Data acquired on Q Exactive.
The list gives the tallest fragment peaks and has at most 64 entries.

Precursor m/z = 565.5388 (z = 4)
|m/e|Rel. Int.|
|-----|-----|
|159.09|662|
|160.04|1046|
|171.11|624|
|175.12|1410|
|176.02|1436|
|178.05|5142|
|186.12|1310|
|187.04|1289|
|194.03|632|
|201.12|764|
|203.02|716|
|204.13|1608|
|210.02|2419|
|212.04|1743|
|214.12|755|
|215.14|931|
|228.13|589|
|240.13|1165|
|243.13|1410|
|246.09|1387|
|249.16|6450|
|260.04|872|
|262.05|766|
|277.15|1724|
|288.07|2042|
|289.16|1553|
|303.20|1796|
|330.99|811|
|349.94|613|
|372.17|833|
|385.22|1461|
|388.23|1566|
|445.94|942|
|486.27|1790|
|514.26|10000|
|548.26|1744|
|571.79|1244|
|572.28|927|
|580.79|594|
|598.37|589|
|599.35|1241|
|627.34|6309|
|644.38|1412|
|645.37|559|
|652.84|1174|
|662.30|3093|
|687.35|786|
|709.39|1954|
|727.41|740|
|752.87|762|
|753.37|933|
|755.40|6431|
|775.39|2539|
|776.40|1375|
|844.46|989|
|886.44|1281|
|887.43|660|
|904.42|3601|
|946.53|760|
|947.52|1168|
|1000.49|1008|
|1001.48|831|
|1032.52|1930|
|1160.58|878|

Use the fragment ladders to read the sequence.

The neutral mass calculated from the precursor m/z 565.5388 and charge 4+ is 2258.126 Da.

With water plus a proton (19.018) as the starting point, the y ladder from the C-terminus reads:
y1 175.12: +156.10 = R
y2 289.16: +114.04 = N
y3 388.23: +99.07 = V
y4 548.26: +160.03 = C(+57.02)
y5 662.30: +114.04 = N
y6 775.39: +113.09 = L/I
y7 904.42: +129.03 = E
y8 1032.52: +128.10 = K
y9 1160.58: +128.06 = Q
Whole peptide (MH+) minus the last y ion: 1098.55 = an unassigned stretch

Reading from the N-terminal end, the b series starts at a proton (1.007):
b(n) 385.22: +384.21 = an unassigned stretch
b(n) 514.26: +129.04 = E
b(n) 627.34: +113.08 = L/I
b(n) 755.40: +128.06 = Q
b(n) 886.44: +131.04 = M
b(n) 1000.49: +114.05 = N

Given the precursor mass, the b ion at 1000.49 and the y ion at 1160.58 break bonds that are 99.07 apart: V

Reading, N- to C-terminus: (384.21 Da)ELQMNVQKELNC(+57.02)VNR (unresolved stretches are given as masses). Each L may be isoleucine.

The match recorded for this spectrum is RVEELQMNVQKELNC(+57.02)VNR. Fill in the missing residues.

Gap 384.21 -> RVE (384.212)
Its calculated mass is 2258.126 Da, and the precursor gives 2258.126.

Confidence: confident
Matched peaks: 175.12 [y1+], 186.12 [internal NV-CO], 214.12 [internal NV], 215.14 [internal EL-CO], 228.13 [internal VQ], 243.13 [internal EL], 246.09 [internal MN], 289.16 [y2+], 372.17 [internal EEL], 385.22 [b3+], 388.23 [y3+], 486.27 [a4+], 514.26 [b4+], 548.26 [y4+], 571.79 [y9-H2O++], 572.28 [y9-NH3++], 580.79 [y9++], 599.35 [a5+], 627.34 [b5+], 662.30 [y5+], 687.35 [y11++], 727.41 [a6+], 752.87 [y12++], 753.37 [y12++ 13C], 755.40 [b6+], 775.39 [y6+], 886.44 [b7+], 887.43 [b7+ 13C], 904.42 [y7+], 1000.49 [b8+], 1001.48 [b8+ 13C], 1032.52 [y8+], 1160.58 [y9+]